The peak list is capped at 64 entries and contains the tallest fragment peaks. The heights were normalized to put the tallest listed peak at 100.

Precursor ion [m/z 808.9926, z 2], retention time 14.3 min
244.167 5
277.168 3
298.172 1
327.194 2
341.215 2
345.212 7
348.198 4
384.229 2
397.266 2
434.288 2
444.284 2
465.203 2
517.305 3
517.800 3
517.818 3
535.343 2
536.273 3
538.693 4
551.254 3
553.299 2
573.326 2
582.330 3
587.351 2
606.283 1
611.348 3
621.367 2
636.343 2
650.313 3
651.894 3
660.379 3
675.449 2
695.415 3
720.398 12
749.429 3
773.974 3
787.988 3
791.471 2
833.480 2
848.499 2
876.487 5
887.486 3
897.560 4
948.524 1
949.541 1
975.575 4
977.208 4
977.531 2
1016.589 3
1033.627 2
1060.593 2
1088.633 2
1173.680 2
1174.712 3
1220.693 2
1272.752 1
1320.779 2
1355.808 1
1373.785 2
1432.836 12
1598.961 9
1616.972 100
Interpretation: ALLVGEHLNLIVTPK
Confidence: very strong
Mods: none
Formula: C75H129N19O20
Calculated mass: 1615.9661 Da
Precursor mass error: +2.8 ppm
Share of listed intensity explained: 26%
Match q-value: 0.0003
Precursor neutral mass: 1615.971 Da
Peak annotations: 1432.84 (y13), 720.40 (b7), 345.21 (y3), 244.17 (y2), 897.56 (y8), 582.33 (y10²⁺), 660.38 (y12²⁺), 517.82 (y9²⁺), 587.35 (b11²⁺), 833.48 (b8), 573.33 (y10-H2O²⁺), 341.22 (internal-LNL), 1173.68 (b11), 384.23 (y7-NH3²⁺), 327.19 (y3-H2O), 1220.69 (y11), 1373.79 (b13), 444.28 (y4), 1060.59 (b10), 298.17 (internal-VTP), 1355.81 (b13-H2O), 1272.75 (b12)

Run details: The digest was prepared with trypsin.